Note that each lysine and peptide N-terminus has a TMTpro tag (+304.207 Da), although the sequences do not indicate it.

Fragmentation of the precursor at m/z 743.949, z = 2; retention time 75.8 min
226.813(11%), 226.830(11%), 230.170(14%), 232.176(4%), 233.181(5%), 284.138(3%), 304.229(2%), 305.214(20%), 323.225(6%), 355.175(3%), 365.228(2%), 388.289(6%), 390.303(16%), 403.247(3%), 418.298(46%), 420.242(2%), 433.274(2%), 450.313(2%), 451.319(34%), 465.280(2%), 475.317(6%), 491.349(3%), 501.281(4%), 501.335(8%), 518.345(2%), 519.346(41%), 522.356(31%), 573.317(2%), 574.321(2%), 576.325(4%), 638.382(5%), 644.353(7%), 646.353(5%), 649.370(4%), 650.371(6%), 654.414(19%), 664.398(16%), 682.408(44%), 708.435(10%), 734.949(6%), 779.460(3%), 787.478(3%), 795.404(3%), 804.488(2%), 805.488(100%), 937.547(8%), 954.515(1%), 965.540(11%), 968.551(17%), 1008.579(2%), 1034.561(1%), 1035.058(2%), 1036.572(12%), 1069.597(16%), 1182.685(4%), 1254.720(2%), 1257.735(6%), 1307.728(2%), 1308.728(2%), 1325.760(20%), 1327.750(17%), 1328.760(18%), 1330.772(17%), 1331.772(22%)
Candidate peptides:
* LTYPWAK (99%)
Modified residues: only the fixed ones; Formula: C60[13C]14H113N11[15N]4O16; Calculated mass: 1485.8841 Da; Explained intensity: 67%; Cleavages seen: 6 of 6; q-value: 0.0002; Taxon: Bdellovibrio bacteriovorus; Observed mass: 1485.883 Da; Stretches of unproven order: none
Assignments: 805.488: y4, 418.298: b1, 682.408: b3, 519.346: b2, 451.319: y1, 522.356: y2, 305.214: cleaved tag, 654.414: a3, 968.551: y5, 1069.597: y6, 664.398: b3-H2O, 390.303: a1, 1036.572: b6, 965.540: b5, 708.435: y3, 501.335: b2-H2O, 937.547: a5, 734.949: prec-H2O++, 355.175: int. PWA, 284.138: int. PW, 403.247: y4++, 779.460: b4, 491.349: a2, 787.478: y4-H2O, 1008.579: a6

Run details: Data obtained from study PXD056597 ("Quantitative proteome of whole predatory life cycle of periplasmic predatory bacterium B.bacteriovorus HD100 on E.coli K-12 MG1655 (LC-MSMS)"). The analysed material came from Bdellovibrio bacteriovorus HD100. Sample details: strain: HD100 and K-12 MG1655; material: cell pellet; genotype: wild type; medium: Ca/HEPES buffer. Proteins were cut into peptides with trypsin. Source instrument: Orbitrap Fusion Lumos.